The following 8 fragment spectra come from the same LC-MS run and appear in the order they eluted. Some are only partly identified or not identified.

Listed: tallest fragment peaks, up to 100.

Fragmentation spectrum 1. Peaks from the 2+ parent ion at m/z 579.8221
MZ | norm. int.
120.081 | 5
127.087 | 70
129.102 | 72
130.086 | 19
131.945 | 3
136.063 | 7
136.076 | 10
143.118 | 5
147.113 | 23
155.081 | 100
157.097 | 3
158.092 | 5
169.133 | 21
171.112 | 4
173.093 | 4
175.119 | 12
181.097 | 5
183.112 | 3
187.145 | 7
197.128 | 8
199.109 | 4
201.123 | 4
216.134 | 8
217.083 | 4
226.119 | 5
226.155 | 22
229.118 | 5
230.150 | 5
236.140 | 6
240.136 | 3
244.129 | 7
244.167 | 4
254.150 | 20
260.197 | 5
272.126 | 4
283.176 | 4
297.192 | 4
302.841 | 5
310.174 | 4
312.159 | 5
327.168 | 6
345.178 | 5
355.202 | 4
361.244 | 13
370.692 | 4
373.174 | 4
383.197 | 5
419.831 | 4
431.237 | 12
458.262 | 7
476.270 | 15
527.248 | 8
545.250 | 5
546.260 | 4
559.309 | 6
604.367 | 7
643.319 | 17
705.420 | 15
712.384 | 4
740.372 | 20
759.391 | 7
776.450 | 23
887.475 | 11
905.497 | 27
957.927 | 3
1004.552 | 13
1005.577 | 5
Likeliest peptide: GPVEATKDTLK [very high]
Precursor error: +0.4 ppm
Precursor neutral mass: 1157.630 Da
Labelled peaks: a_2 = 127.087 | y_1-18 = 129.102 | y_1-17 = 130.086 | y_1 = 147.113 | b_2 = 155.081 | internal PV-28 = 169.133 | internal AT = 173.093 | internal PV = 197.128 | internal VE-28 = 201.123 | internal DT = 217.083 | a_3 = 226.155 | internal VE = 229.118 | internal TK = 230.150 | b_3-18 = 236.140 | internal KD = 244.129 | b_3 = 254.150 | y_2 = 260.197 | internal TKD-18 = 327.168 | internal TKD = 345.178 | y_3 = 361.244 | b_4 = 383.197 | y_4-18 = 458.262 | y_4 = 476.270 | y_5 = 604.367 | y_6 = 705.420 | y_7 = 776.450 | y_8-18 = 887.475 | y_8 = 905.497 | y_9 = 1004.552
Looks chimeric with: SKIQDKEGIPPDQQR, 3+, precursor 580.31. Ions: y_1 = 175.119 | b_2 = 216.134 | y_3 = 431.237 | y_4 = 546.260 | y_5 = 643.319 | y_6 = 740.372

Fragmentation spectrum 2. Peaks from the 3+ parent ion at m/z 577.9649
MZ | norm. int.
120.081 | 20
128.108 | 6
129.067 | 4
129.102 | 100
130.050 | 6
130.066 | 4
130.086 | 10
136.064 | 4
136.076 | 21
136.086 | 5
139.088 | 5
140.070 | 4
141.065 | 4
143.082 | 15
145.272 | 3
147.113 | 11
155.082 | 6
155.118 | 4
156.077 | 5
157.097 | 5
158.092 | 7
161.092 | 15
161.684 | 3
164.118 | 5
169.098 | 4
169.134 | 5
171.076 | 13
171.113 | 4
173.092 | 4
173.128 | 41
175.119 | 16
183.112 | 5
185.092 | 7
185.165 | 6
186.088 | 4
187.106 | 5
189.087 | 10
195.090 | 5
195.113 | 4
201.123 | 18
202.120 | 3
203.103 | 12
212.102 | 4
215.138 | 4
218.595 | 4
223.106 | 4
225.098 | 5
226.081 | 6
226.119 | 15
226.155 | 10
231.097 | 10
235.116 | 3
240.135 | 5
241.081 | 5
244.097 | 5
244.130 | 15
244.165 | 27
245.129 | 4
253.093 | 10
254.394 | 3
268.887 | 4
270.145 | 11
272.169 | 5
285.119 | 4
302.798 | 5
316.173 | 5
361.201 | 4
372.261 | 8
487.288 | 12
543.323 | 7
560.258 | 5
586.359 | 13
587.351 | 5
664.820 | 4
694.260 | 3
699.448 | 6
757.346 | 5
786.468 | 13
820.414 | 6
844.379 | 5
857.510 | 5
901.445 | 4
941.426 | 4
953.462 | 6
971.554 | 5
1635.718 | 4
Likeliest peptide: not identified
Precursor neutral mass: 1730.873 Da

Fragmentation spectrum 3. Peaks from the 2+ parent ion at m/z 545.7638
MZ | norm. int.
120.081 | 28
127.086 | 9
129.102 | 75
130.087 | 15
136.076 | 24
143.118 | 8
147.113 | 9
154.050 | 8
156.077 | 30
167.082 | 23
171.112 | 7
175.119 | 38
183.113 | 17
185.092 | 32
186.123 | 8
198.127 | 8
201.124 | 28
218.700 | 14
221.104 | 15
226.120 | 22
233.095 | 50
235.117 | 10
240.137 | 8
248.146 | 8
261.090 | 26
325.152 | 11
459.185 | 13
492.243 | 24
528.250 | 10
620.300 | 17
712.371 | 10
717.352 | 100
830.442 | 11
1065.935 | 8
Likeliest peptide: EMLPQSTER [high]
Precursor error: +0.5 ppm
Precursor neutral mass: 1089.513 Da
Labelled peaks: y_1 = 175.119 | a_2 = 233.095 | b_2 = 261.090 | y_4 = 492.243 | y_5 = 620.300 | y_6 = 717.352 | y_7 = 830.442

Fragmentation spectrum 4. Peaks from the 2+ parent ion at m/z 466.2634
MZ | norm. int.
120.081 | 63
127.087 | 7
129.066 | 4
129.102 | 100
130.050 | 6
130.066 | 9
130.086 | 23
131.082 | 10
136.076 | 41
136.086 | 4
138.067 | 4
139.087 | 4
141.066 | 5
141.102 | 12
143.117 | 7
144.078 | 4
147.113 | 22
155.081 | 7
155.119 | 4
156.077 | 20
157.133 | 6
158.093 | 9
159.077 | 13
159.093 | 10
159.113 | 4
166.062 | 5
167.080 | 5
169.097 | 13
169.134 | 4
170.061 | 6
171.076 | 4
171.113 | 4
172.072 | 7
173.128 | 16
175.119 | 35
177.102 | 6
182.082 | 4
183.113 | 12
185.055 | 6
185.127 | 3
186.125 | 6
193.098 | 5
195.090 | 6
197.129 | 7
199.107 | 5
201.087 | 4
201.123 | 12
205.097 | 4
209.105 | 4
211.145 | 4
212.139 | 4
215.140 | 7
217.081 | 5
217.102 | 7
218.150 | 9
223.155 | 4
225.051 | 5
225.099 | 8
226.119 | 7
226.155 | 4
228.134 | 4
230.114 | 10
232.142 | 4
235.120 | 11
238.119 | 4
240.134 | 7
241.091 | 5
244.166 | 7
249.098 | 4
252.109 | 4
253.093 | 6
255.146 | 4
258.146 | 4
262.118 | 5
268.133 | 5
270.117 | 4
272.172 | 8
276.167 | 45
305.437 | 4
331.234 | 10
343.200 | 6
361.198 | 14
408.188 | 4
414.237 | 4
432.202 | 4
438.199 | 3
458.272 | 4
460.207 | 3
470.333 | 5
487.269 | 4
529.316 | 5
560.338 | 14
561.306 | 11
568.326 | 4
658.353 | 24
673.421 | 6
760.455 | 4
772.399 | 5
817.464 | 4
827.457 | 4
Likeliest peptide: NGSLTQLAK [high]
Precursor error: -1.3 ppm
Precursor neutral mass: 930.512 Da
Labelled peaks: y_1-18 = 129.102 | y_1-17 = 130.086 | a_2 = 144.078 | y_1 = 147.113 | b_2 = 172.072 | y_2-17 = 201.123 | y_2 = 218.150 | b_3-18 = 241.091 | y_3 = 331.234 | y_5 = 560.338 | y_6 = 673.421 | y_7 = 760.455

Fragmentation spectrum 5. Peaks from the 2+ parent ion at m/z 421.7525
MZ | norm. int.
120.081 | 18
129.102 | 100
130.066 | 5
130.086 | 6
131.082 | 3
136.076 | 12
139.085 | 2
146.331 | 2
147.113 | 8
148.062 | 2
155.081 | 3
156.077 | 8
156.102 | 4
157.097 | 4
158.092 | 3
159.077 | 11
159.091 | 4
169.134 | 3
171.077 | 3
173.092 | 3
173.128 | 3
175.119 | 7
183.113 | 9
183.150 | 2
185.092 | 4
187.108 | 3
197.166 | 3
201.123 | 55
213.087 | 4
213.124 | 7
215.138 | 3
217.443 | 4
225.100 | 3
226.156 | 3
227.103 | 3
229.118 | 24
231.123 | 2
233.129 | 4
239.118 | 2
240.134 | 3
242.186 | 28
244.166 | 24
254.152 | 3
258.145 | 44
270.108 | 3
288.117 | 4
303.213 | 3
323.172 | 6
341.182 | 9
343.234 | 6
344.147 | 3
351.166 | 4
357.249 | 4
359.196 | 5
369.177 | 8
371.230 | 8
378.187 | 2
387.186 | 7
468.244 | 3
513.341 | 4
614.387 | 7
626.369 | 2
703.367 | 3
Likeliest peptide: KLEDIPK [very low]; else LSADVIPK [very low]
The evidence is split between these peptides.
Precursor neutral mass: 841.490 Da
Labelled peaks, taking the likeliest candidate: y_1-18 = 129.102 | y_1-17 = 130.086 | y_1 = 147.113 | y_2-18 = 226.156 | b_2 = 242.186 | y_2 = 244.166 | a_3 = 343.234 | y_3 = 357.249 | b_3 = 371.230 | b_4-18 = 468.244

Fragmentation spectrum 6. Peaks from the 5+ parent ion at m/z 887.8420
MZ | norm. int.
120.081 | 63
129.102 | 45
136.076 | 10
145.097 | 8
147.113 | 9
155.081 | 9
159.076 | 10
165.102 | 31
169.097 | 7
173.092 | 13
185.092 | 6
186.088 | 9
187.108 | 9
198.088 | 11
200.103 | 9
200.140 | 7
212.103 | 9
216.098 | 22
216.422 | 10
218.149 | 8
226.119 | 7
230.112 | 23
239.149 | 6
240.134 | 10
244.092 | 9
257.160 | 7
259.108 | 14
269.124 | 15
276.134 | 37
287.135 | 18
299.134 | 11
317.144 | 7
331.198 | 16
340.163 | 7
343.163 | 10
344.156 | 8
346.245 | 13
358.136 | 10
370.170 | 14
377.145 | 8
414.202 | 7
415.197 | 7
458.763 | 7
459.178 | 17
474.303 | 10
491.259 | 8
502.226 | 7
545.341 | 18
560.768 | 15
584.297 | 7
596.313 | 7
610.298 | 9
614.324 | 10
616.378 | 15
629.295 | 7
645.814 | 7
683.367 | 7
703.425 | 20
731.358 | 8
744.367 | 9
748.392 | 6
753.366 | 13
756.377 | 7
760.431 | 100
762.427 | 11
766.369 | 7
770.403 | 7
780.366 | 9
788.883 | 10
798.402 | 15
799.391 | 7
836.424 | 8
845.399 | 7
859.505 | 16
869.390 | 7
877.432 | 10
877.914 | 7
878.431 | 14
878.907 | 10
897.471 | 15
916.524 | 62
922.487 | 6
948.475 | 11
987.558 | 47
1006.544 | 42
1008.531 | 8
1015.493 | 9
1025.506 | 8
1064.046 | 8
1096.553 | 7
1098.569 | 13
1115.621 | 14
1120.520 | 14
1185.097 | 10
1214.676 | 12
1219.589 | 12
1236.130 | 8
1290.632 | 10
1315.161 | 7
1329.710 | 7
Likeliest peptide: no reliable match
Precursor neutral mass: 4434.174 Da

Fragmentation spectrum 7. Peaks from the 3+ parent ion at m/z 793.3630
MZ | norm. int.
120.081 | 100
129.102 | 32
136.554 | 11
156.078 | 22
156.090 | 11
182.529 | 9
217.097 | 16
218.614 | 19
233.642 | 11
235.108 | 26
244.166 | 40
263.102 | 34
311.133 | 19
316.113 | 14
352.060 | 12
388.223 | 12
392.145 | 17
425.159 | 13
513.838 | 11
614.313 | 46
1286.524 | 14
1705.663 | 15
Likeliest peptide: FDEAFAGAGM[+15.9949]RDYAFVPEGSPK [low]
Precursor neutral mass: 2377.067 Da
Labelled peaks: imm(F) = 120.081 | y_1-18 = 129.102 | a_2 = 235.108 | y_2 = 244.166 | b_2 = 263.102 | internal DEA = 316.113 | y_4 = 388.223 | b_3 = 392.145 | y_6 = 614.313

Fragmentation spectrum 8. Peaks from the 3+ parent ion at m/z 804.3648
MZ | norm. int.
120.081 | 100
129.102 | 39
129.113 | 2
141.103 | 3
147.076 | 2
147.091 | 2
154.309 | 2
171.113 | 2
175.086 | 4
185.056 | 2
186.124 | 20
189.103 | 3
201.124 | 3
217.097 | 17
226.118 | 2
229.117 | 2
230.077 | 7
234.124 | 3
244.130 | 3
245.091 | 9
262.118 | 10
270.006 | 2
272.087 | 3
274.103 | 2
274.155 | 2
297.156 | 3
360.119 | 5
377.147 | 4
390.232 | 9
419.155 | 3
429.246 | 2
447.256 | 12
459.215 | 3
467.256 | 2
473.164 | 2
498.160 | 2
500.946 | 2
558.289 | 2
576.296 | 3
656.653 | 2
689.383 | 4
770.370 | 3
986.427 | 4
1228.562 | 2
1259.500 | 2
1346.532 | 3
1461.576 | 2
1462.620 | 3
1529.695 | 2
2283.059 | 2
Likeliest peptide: FNDSSADFGRDFFTDLEGKGSV [high]
Precursor error: +0.5 ppm
Precursor neutral mass: 2410.073 Da
Labelled peaks: imm(F) = 120.081 | imm(R) = 129.113 | internal GK = 186.124 | internal DL-28 = 201.124 | internal DL = 229.117 | internal ND = 230.077 | a_2 = 234.124 | y_3-18 = 244.130 | b_2-17 = 245.091 | b_2 = 262.118 | internal SAD = 274.103 | b_3-17 = 360.119 | b_3 = 377.147 | y_4 = 390.232 | y_5-18 = 429.246 | y_5 = 447.256 | y_6-18 = 558.289 | y_6 = 576.296 | y_7 = 689.383

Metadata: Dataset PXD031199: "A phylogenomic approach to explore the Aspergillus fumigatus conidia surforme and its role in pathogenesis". Recorded for this sample: material: conidial surface peptides (trypsin shaving); medium: potato dextrose agar. Proteins were digested with trypsin. Measured on Q Exactive HF.